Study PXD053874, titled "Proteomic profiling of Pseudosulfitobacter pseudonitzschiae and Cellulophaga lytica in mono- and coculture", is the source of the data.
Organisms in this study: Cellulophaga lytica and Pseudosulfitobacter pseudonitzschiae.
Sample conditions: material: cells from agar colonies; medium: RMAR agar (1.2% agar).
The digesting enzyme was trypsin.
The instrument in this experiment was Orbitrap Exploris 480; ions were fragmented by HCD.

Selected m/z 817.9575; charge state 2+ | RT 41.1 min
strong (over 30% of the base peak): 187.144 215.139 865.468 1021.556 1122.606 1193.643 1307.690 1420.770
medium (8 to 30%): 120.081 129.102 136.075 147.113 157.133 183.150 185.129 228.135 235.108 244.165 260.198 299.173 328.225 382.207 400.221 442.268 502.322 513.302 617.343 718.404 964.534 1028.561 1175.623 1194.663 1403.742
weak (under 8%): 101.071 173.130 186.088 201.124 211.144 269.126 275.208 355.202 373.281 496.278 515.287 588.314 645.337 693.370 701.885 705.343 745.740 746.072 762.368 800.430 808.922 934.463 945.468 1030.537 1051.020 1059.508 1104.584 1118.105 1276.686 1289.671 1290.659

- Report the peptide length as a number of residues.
  15 residues in total.

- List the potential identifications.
  TIINATGVFTDEILK - 0.99

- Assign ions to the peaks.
  147.113 y1
260.198 y2
373.281 y3
502.322 y4
718.404 y6
865.468 y7
964.534 y8
1021.556 y9
1122.606 y10
1193.643 y11
1307.690 y12
1420.770 y13
215.139 b2
328.225 b3
442.268 b4
513.302 b5
129.102 y1-H2O
1104.584 y10-H2O
1175.623 y11-H2O
588.314 y11-H2O²⁺
1289.671 y12-H2O
1290.659 y12-NH3
645.337 y12-H2O²⁺
1403.742 y13-NH3
701.885 y13-H2O²⁺
496.278 b5-NH3
187.144 a2
186.088 internal NA
228.135 internal IN
299.173 internal INA
400.221 internal INAT
120.081 immonium F